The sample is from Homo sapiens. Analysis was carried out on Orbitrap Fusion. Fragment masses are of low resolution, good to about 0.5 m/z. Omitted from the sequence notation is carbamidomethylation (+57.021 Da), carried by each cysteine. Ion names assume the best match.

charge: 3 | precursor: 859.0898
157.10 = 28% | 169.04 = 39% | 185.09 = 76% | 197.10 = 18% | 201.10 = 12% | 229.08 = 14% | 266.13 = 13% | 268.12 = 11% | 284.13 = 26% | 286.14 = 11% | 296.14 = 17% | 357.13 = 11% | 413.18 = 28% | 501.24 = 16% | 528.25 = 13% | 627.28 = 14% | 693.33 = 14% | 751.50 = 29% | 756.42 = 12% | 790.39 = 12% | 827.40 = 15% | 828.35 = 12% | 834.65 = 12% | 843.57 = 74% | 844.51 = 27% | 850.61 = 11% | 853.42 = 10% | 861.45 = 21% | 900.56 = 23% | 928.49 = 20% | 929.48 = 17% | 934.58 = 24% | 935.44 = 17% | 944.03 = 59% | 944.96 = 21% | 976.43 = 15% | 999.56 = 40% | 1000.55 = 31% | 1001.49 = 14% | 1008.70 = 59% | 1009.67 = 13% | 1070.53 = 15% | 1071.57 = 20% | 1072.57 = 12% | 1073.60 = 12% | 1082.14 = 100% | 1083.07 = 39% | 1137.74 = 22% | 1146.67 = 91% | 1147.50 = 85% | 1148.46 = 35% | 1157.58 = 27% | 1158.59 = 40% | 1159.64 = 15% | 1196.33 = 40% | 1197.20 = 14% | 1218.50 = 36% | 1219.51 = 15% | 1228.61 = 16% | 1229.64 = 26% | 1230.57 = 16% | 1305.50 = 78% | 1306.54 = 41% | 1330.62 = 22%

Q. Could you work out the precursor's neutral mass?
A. First m/z − 1.00728, then × 3: 2574.248 Da.

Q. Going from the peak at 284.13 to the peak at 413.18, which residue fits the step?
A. The spacing of 129.05 matches glutamate (E), whose residue mass is 129.04.

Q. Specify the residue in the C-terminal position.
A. Arginine, i.e. R.

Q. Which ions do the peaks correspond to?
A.
m/z 693.33: y6
m/z 934.58: y9
m/z 1229.64: y11
m/z 1330.62: y12
m/z 843.57: y15++
m/z 900.56: y16++
m/z 944.03: y17++
m/z 1008.70: y18++
m/z 1082.14: y19++
m/z 1146.67: y20++
m/z 284.13: b3
m/z 413.18: b4
m/z 296.14: y2-NH3
m/z 999.56: y18-H2O++
m/z 266.13: b3-H2O
m/z 157.10: a2 or y2++
m/z 185.09: y1 or b2
m/z 1196.33: y21++ or b22++
m/z 853.42: parent-H2O+++
m/z 935.44: y9 iso1
m/z 1230.57: y11 iso1

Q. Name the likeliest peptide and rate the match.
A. ALVEFESNPEETR(+10)EPGSPPSVQR(+10)
Probability correct: 99%

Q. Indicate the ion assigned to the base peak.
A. That peak, m/z 1082.14, is y19++: the last 19 residues (FESNPEETREPGSPPSVQR), charge 2+.

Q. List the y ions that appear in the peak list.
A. y6, y9, y11, y12, y15, y16, y17, y18, y19 and y20.

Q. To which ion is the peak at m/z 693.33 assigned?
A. What appears at m/z 693.33 is y6, namely the last 6 residues (PPSVQR), charge 1+.

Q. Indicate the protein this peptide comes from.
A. Coiled-coil domain-containing protein 86 (CCDC86, Q9H6F5), residues 31 to 53.